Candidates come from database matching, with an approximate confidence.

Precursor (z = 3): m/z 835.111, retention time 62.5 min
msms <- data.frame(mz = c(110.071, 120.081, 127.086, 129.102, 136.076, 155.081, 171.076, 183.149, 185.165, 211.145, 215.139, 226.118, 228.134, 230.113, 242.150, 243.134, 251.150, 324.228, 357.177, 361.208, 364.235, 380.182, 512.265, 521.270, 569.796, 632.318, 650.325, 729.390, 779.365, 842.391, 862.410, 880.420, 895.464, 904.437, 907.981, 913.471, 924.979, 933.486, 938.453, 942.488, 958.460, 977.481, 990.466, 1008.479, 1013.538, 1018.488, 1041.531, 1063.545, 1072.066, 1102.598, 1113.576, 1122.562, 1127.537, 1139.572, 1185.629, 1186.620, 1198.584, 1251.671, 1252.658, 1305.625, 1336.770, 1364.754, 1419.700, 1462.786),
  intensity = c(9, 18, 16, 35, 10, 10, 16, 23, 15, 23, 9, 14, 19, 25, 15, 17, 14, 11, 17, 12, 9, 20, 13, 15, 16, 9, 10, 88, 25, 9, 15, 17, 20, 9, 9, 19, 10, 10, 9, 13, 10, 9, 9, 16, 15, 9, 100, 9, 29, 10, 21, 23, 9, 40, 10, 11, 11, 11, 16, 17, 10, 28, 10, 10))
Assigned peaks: 361.208 is y3 +TQL | 1139.572 is y10 | 1252.658 is y11 +L | 1462.786 is y13 +PL | 729.390 is b7 | 913.471 is b9 +PS | 1041.531 is b10 +Q | 521.270 is b10²⁺ | 569.796 is b11²⁺ +P | 1251.671 is b12 +L | 1364.754 is b13 +L | 1072.066 is b20²⁺ | 1186.620 is b22²⁺ +TQ | 242.150 is y2-H2O | 243.134 is y2-NH3 | 895.464 is b9-H2O | 512.265 is b10-H2O²⁺ | 942.488 is b18-NH3²⁺ | 1063.545 is b20-NH3²⁺ | 1113.576 is b21-H2O²⁺ | 185.165 is a2 | 1013.538 is a10 | 183.149 is int PL-CO | 211.145 is int PL | 215.139 is int LT | 226.118 is int QP | 230.113 is int TQ | 324.228 is int PLL | 650.325 is int PQHSSL | 110.071 is immonium H
Possible identities:
1. VLTRSGDPSQPLLPQHSSLETQL | fairly high, 90%
Mods: none | Intensity explained: 59% | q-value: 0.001 | From protein: Band 3 anion transport protein (SLC4A1, P02730) | Location: 177-199 | Neutral mass: 2502.311 Da | Order taken from the database: V1-D7, P8-S9, P14-E20, T21-Q22

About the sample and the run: Origin (species): Homo sapiens. Conditions of this sample: extract: HLA-I bound peptides (immunoprecipitation). These are peptides measured without any protease digest. MS2 spectra: HCD, acquired on Orbitrap Fusion Lumos.